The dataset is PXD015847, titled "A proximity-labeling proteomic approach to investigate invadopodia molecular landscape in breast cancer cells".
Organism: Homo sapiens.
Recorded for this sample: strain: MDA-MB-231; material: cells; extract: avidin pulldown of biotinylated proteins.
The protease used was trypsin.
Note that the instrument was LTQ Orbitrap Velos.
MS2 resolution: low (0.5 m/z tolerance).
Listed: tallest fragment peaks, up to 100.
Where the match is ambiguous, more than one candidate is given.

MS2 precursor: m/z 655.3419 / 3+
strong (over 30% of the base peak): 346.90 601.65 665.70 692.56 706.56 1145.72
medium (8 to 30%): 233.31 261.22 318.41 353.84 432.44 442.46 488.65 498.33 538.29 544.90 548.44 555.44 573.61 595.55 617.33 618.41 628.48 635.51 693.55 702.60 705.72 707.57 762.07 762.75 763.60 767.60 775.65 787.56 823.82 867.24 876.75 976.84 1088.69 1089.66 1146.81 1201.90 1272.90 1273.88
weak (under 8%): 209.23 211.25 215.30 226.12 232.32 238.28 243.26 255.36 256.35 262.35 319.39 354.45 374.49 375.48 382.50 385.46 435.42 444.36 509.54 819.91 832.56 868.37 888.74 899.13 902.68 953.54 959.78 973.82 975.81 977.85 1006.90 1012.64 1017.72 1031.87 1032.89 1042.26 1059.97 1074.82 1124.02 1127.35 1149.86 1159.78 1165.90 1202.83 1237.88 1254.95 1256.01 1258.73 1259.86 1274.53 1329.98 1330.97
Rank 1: [+57.0215]-AALELFEQEGLAPYLSR (tentative); else AALE[+57.0215]LFEQEGLAPYLSR (speculative)
Taxon: Escherichia coli | Measured neutral mass: 1963.004 Da
Annotated peaks for the leading candidate:
665.70,b12²⁺
706.56,y6
1145.72,b10
1088.69,b9
635.51,y5
702.60,b6
573.61,b10²⁺
318.41,y5²⁺
1146.81,b10 13C
707.57,y6 13C
555.44,b5
705.72,y12²⁺
442.46,b4
544.90,b9²⁺
876.75,y8
762.07,y13²⁺
1089.66,b9 13C
353.84,y6²⁺
375.48,y3
959.78,b8
1258.73,b11